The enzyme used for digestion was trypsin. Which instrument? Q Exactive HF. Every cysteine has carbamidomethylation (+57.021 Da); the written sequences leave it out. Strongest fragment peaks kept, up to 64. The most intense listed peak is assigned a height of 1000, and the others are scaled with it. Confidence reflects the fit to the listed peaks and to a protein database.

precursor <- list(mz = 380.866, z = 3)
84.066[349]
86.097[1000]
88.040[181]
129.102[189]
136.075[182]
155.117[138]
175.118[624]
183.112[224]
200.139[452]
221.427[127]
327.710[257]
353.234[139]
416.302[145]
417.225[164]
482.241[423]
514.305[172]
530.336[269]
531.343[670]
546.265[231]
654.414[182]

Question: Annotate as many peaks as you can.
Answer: 86.097: imm. L/I; 136.075: imm. Y; 175.118: y1; 417.225: b3; 482.241: y4; 546.265: b4

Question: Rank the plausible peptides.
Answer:
1. RLM(+15.99)EIGSYR (99%)

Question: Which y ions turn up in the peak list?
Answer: y1 and y4.

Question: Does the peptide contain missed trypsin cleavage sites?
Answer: 1 altogether: after R1.

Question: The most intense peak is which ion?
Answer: The peak at m/z 86.097 belongs to imm. L/I, i.e. the immonium ion of leucine or isoleucine.